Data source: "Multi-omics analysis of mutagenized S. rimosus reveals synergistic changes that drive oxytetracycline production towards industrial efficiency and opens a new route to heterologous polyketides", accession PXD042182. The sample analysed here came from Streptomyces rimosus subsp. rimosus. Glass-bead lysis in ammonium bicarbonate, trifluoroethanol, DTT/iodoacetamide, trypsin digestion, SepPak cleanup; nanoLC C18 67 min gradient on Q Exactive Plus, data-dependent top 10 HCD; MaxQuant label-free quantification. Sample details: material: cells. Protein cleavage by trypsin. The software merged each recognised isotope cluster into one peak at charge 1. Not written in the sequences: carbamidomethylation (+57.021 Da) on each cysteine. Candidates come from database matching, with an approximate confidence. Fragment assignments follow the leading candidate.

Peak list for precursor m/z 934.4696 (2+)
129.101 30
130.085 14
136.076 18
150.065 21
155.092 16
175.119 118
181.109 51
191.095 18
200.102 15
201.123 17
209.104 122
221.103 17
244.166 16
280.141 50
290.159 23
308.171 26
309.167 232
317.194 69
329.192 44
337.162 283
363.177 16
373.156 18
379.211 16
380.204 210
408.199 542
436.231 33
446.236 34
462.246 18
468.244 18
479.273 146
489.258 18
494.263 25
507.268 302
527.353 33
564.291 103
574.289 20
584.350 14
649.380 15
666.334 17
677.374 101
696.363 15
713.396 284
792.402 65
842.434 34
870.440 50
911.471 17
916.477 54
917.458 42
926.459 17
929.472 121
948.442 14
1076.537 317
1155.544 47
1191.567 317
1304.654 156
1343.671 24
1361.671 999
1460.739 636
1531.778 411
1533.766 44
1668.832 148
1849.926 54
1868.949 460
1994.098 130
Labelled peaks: 175.119: y1 | 181.109: AH-CO internal | 200.102: b3 | 209.104: AH internal | 280.141: AAH internal | 308.171: HAV internal | 309.167: a4 | 317.194: y3 | 337.162: b4 | 379.211: AHAV internal | 380.204: a5 | 408.199: b5 | 446.236: y4 | 468.244: PAVEA internal | 479.273: a6 | 489.258: b6-H2O | 507.268: b6 | 564.291: b7 | 649.380: a8 | 677.374: b8 | 696.363: y7-NH3 | 713.396: y7 | 792.402: b9 | 842.434: y8 | 870.440: y17^2 | 929.472: y9 | 1076.537: y10 | 1155.544: b12 | 1191.567: y11 | 1304.654: y12 | 1343.671: y13-H2O | 1361.671: y13 | 1460.739: y14 | 1531.778: y15 | 1668.832: y16
Plausible peptides:
- GAAHAVGLDFSEPAVEAAR	0.99
Elemental formula: C81H126N24O27
Calculated monoisotopic mass: 1866.9224 Da
Precursor mass error: +1.2 ppm
Bonds covered: 14 of 18
Protein match: Methyltransferase domain protein (SRIMR7_18075, A0ABY3Z174)
Protein positions: 77-95
Neutral mass: 1866.925 Da
Residues whose order the peaks leave open: G1-A2, P13-V15